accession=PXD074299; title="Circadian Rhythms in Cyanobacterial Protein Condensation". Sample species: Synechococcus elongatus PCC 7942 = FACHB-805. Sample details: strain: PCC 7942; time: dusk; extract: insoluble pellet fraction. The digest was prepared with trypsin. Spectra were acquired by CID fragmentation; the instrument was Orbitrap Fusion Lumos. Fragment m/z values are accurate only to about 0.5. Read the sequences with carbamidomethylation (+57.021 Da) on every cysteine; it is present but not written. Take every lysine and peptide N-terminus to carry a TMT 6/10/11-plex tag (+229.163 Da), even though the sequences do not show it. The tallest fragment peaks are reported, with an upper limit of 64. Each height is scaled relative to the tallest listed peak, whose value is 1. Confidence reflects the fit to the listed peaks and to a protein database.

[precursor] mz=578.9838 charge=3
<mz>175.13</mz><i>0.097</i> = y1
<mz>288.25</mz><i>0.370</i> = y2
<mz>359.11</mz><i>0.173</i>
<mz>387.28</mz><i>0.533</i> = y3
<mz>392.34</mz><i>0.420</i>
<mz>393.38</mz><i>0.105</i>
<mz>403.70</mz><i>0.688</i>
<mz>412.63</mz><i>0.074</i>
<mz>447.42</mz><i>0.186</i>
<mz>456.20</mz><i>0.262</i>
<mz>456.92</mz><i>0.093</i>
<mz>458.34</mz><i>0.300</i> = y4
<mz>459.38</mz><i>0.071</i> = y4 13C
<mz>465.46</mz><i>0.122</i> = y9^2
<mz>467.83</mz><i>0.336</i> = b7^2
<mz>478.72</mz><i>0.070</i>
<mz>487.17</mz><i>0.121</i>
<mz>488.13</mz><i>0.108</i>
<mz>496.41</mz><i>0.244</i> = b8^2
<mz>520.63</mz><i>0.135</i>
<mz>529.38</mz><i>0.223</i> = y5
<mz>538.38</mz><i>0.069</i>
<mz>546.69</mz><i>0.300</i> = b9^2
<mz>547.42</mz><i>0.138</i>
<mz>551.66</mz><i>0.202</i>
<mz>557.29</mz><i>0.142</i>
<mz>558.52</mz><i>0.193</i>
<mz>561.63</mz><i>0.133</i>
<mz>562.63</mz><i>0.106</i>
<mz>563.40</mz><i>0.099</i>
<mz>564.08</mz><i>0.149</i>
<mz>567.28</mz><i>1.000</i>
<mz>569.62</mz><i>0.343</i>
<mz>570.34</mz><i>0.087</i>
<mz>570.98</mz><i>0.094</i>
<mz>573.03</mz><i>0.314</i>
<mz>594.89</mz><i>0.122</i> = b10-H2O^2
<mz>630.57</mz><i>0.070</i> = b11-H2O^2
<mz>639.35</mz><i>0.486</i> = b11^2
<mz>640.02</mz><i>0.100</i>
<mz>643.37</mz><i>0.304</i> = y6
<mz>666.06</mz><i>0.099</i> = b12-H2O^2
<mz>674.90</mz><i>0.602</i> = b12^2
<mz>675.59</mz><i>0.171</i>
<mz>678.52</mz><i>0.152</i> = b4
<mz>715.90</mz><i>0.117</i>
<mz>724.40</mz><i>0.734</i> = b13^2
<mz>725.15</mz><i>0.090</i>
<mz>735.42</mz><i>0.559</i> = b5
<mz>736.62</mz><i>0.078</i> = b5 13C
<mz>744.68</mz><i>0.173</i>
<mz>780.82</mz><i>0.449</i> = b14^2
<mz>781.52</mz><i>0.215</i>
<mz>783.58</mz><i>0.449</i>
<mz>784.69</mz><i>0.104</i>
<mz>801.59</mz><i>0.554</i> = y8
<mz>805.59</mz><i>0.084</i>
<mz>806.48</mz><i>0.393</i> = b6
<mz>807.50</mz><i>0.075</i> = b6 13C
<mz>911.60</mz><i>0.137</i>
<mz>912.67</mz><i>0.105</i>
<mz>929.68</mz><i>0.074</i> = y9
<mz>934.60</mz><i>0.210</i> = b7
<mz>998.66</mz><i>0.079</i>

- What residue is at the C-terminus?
  Arginine, i.e. R.

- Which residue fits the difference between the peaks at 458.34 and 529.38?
  Here the gap is 71.04, a match for alanine (A) with its residue mass of 71.04.

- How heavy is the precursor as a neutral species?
  1733.930 Da, the result of (m/z minus 1.00728) times 3.

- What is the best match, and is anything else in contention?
  LM(+15.99)TSGAQGTNAAVIR, 99%